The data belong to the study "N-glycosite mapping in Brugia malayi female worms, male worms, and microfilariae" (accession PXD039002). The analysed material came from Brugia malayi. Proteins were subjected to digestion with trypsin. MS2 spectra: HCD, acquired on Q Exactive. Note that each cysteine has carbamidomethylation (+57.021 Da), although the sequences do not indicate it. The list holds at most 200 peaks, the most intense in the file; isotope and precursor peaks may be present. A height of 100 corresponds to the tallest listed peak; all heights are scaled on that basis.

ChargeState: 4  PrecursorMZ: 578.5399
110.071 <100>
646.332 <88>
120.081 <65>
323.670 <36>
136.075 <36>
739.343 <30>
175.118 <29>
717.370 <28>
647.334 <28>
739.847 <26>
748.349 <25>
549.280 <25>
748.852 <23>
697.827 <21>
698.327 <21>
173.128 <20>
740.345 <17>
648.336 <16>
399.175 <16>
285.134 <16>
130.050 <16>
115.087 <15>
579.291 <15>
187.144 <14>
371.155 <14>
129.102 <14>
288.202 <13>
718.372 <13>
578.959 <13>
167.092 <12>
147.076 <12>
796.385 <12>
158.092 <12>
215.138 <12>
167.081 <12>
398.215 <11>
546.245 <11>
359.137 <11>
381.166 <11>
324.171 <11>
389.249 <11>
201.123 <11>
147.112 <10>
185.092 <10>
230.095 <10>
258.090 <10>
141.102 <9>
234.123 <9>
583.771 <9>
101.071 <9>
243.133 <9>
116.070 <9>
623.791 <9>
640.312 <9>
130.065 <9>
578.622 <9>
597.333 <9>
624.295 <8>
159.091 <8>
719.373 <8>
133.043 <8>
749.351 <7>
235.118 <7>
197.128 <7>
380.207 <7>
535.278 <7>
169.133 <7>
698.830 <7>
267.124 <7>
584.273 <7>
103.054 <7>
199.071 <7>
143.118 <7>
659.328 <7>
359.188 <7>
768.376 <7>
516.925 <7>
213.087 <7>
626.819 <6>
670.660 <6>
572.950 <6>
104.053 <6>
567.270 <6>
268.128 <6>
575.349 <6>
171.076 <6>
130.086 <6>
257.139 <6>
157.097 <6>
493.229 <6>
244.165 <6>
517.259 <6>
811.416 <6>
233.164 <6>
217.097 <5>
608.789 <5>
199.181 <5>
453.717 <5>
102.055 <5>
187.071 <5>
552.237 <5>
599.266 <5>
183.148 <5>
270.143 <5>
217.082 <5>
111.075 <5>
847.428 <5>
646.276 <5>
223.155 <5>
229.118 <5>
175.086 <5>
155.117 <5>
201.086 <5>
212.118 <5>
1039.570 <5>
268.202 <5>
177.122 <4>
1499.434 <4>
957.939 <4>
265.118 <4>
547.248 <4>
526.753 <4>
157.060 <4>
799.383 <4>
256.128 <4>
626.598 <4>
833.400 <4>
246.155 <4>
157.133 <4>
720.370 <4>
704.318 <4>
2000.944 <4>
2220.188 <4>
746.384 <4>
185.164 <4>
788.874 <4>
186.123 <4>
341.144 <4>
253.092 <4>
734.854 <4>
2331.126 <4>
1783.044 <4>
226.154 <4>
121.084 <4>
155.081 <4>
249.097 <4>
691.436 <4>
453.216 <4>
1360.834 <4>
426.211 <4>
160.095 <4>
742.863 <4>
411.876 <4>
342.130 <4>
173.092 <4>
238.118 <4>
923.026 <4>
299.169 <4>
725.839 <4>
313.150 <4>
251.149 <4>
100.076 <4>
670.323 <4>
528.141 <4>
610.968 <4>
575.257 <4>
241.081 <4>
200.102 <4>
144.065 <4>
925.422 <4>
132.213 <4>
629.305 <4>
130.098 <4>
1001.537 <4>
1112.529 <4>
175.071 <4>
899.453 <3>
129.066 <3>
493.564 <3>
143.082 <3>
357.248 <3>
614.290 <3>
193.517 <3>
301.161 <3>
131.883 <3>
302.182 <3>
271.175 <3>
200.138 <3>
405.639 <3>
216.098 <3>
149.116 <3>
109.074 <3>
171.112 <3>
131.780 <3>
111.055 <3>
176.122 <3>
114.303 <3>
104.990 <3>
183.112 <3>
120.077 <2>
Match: NFHFIHPSADLDTVAPCTIR 0.99
Molecular formula: C103H155N29O30S
Monoisotopic mass: 2310.1215 Da
Precursor mass error: +3.9 ppm
Cleavages seen: 14 of 19
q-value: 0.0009
Residues whose order the peaks leave open: N1-H3, P7-D10
Annotation:
| m/z | ion |
|---|---|
| 175.118 | y1 +R |
| 288.202 | y2 +I |
| 389.249 | y3 +T |
| 549.280 | y4 +C |
| 646.332 | y5 +P |
| 323.670 | y5++ |
| 717.370 | y6 +A |
| 359.188 | y6++ |
| 399.175 | b3 +NFH |
| 546.245 | b4 +F |
| 659.328 | b5 +I |
| 796.385 | b6 +H |
| 583.771 | b10++ |
| 640.312 | b11++ +L |
| 697.827 | b12++ +D |
| 748.349 | b13++ +T |
| 833.400 | b15++ +VA |
| 158.092 | y1-NH3 |
| 271.175 | y2-NH3 |
| 186.123 | y3-H2O++ |
| 629.305 | y5-NH3 |
| 381.166 | b3-H2O |
| 575.257 | b10-NH3++ |
| 739.343 | b13-H2O++ |
| 788.874 | b14-H2O++ |
| 234.123 | a2 |
| 143.118 | int. VA-CO |
| 157.097 | int. PS-CO |
| 167.081 | int. PS-H2O |
| 171.112 | int. VA |
| 173.128 | int. TV-CO |
| 183.112 | int. TV-H2O |
| 185.092 | int. PS |
| 187.071 | int. AD |
| 187.144 | int. TI-CO |
| 197.128 | int. TI-H2O |
| 199.071 | int. DT-H2O |
| 201.123 | int. TV |
| 215.138 | int. TI |
| 217.082 | int. DT |
| 223.155 | int. IH-CO |
| 229.118 | int. DL |
| 230.095 | int. PC-CO |
| 235.118 | int. HP |
| 238.118 | int. PSA-H2O |
| 251.149 | int. IH |
| 256.128 | int. PSA |
| 257.139 | int. FH-CO |
| 258.090 | int. PC |
| 285.134 | int. FH |
| 359.137 | int. PCT |
| 371.155 | int. PSAD |
| 398.215 | int. HFI |
| 535.278 | int. HFIH |
| 599.266 | int. PSADLD |
| 110.071 | imm(H) |
| 120.081 | imm(F) |
| 133.043 | imm(C(cam)) |
| 111.075 | imm(H) isotope |
| 121.084 | imm(F) isotope |
| 176.122 | y1 isotope |
| 324.171 | y5++ isotope |
| 547.248 | b4 isotope |
| 584.273 | b10++ isotope |
| 647.334 | y5 isotope |
| 648.336 | y5 2nd isotope |
| 698.327 | b12++ isotope |
| 698.830 | b12++ 2nd isotope |
| 718.372 | y6 isotope |
| 719.373 | y6 2nd isotope |
| 739.847 | b13-H2O++ isotope |
| 740.345 | b13-H2O++ 2nd isotope |
| 748.852 | b13++ isotope |
| 749.351 | b13++ 2nd isotope |